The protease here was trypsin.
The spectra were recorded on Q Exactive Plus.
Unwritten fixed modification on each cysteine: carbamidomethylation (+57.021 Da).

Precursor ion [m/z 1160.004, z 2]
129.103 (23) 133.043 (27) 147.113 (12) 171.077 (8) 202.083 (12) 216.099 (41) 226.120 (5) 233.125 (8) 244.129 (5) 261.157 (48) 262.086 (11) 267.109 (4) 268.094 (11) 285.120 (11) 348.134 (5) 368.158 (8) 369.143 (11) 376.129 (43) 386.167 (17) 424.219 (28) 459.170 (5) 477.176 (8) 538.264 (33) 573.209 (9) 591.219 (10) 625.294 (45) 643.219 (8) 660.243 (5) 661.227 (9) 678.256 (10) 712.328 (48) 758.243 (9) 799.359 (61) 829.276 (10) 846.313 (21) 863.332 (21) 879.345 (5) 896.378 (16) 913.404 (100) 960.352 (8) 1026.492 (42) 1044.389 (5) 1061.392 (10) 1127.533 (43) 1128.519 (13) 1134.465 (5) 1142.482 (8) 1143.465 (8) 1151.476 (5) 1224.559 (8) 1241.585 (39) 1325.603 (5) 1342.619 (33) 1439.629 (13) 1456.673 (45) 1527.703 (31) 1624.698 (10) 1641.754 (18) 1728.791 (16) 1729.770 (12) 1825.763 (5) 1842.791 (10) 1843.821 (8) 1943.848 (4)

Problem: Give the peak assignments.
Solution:
147.113	y1 +K
261.157	y2 +N
424.219	y3 +Y
538.264	y4 +N
625.294	y5 +S
712.328	y6 +S
799.359	y7 +S
913.404	y8 +N
1026.492	y9 +L
1127.533	y10 +T
1241.585	y11 +N
1342.619	y12 +T
1456.673	y13 +N
1527.703	y14 +A
1641.754	y15 +N
1728.791	y16 +S
1943.848	y18 +TN
216.099	b2 +TN
376.129	b3 +C
477.176	b4 +T
591.219	b5 +N
678.256	b6 +S
863.332	b8 +NA
129.103	y1-H2O
244.129	y2-NH3
896.378	y8-NH3
1224.559	y11-NH3
1325.603	y12-NH3
1439.629	y13-NH3
459.170	b4-H2O
573.209	b5-H2O
660.243	b6-H2O
661.227	b6-NH3
846.313	b8-NH3
960.352	b9-NH3
1061.392	b10-NH3
348.134	a3
1151.476	p-NH3^2
202.083	internal NS
262.086	internal CT
133.043	imm C(cam)

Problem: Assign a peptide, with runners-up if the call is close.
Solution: TNCTNSNANTNTLNSSSNYNK [99%]